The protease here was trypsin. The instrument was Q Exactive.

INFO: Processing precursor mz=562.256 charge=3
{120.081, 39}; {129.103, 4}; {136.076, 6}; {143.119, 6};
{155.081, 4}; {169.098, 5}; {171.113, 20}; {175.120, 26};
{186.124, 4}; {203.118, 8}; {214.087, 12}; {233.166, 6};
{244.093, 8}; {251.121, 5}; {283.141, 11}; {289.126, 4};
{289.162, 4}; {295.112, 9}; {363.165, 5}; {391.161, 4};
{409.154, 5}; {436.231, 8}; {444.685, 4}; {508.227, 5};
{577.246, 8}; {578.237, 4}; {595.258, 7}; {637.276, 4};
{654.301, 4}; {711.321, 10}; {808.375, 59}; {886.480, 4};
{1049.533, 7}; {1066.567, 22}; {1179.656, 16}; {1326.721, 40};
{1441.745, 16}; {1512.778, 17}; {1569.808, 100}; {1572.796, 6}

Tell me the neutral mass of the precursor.
1683.746 Da, found by subtracting 1.00728 from the m/z and multiplying the difference by 3.

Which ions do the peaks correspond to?
175.120 -> y1 +R; 289.162 -> y2 +N; 436.231 -> y3 +F; 654.301 -> y4 +W(diox); 711.321 -> y5 +G; 808.375 -> y6 +P; 295.112 -> b2 +FM(ox); 409.154 -> b3 +N; 508.227 -> b4 +V; 595.258 -> b5 +S; 637.276 -> y4-17; 577.246 -> b5-18; 283.141 -> internal-PAN; 120.081 -> F immonium

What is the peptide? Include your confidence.
FM(ox)NVSPANPGW(diox)FNR
Estimated confidence: fairly high, 90%
Runners-up: none in contention